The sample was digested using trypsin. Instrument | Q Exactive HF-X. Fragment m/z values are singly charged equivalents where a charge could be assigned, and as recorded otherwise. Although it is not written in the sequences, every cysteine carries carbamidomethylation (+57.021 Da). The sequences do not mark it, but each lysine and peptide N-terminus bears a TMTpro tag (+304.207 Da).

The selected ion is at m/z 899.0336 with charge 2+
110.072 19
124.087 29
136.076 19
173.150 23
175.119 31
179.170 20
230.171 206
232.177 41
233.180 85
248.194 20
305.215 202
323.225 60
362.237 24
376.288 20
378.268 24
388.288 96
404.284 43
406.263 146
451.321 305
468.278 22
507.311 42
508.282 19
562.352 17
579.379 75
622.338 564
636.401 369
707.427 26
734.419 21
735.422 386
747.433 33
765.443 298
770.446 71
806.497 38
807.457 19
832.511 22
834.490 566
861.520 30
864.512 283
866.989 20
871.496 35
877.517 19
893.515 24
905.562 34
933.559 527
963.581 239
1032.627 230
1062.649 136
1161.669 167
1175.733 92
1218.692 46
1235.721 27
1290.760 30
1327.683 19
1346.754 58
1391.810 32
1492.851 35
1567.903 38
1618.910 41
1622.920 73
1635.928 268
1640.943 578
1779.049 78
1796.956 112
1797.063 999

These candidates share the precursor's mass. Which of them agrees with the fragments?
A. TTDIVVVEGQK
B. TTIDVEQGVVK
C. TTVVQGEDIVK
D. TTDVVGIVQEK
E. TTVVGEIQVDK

Answer: A (TTDIVVVEGQK).

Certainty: 0.99
Peak assignments: 305.215 tag ion | 378.268 a1 | 406.263 b1 | 451.321 y1 | 507.311 b2 | 562.352 y2-NH3 | 579.379 y2 | 622.338 b3 | 636.401 y3 | 707.427 a4 | 735.422 b4 | 747.433 y4-H2O | 765.443 y4 | 806.497 a5 | 834.490 b5 | 864.512 y5 | 905.562 a6 | 933.559 b6 | 963.581 y6 | 1032.627 b7 | 1062.649 y7 | 1161.669 b8 | 1175.733 y8 | 1218.692 b9 | 1290.760 y9 | 1346.754 b10 | 1391.810 y10 | 1797.063 parent